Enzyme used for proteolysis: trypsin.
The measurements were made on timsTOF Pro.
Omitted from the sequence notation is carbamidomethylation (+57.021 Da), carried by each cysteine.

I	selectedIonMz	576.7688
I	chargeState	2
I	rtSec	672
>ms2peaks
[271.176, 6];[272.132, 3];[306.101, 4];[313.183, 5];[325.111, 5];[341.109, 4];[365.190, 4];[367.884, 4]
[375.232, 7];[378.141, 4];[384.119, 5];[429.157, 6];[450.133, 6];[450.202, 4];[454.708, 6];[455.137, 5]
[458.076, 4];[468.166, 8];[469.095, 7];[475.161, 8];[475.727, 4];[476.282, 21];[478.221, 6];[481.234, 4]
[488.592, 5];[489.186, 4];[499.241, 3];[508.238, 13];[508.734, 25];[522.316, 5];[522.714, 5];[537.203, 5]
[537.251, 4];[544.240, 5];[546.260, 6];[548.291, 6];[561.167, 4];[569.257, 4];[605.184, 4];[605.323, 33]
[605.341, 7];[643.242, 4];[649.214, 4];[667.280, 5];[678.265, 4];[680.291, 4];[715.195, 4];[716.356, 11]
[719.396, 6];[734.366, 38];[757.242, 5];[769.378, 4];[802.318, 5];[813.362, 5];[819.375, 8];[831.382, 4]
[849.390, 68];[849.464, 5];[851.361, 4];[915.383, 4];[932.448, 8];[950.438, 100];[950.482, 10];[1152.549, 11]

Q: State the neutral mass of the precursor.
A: Multiplying (m/z − 1.00728) by 2 gives a neutral mass of 1151.523 Da.

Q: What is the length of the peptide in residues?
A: It contains 10 residues.

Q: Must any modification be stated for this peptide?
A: No modifications to list.

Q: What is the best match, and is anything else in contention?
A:
1. TTTDEETSIR | 99%

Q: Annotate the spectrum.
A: y3 = 375.232, y4 = 476.282, y5 = 605.323, y6 = 734.366, y7 = 849.390, y8 = 950.438, y8++ = 475.727, y2-NH3 = 271.176, y6-H2O = 716.356, y7-H2O = 831.382, TDEE internal = 475.161

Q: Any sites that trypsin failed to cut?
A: Count: 0.

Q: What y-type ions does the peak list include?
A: y3, y4, y5, y6, y7 and y8.

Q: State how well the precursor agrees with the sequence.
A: From the calculated m/z, 576.7726, an error of -6.6 ppm follows.

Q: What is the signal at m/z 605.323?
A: Ion: y5. m/z: 605.323. Corresponds to the last 5 residues (ETSIR), charge 1+.